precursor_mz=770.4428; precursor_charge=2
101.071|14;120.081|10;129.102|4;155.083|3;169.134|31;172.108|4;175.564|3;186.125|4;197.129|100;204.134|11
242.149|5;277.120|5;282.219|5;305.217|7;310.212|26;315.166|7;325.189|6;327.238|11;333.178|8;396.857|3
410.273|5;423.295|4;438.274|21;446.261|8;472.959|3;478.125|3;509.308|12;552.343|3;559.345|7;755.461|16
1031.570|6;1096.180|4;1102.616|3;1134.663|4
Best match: (+26.02)-LGIQAFEPVLIEGK 90%
Modified residues: an acetaldehyde adduct on the N-terminus | Monoisotopic mass: 1538.8708 Da | Precursor error: +0.1 ppm | Explained intensity: 86% | Bonds covered: 9 of 13 | Measured neutral mass: 1538.871 Da | Order taken from the database: L1-G2, F6-E7, P8-V9, G13-K14
Identified fragments: 101.071 Q immonium; 120.081 F immonium; 129.102 y1-H2O+; 169.134 a2+; 186.125 y2-H2O+; 197.129 b2+; 204.134 y2+; 242.149 internal IQ; 277.120 internal FE; 282.219 a3+; 310.212 b3+; 315.166 y3-H2O+; 333.178 y3+; 410.273 a4+; 423.295 internal PVLI; 438.274 b4+; 446.261 y4+; 509.308 b5+; 552.343 internal PVLIE; 559.345 y5+; 755.461 y7+; 1031.570 y9+; 1102.616 y10+

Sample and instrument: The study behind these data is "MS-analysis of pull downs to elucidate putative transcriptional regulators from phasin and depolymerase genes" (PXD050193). This one is from Cupriavidus necator H16. The sample: strain: Re2058/pCB113 (derived from H16); material: promoter pull-down eluate from crude protein extract; medium: mineral salts medium with canola oil and urea; treatment: promoter DNA pull-down. The proteins were cleaved with trypsin. Acquisition was done on Q Exactive HF. Fragment peaks have been charge-reduced to 1+ wherever their charge could be determined.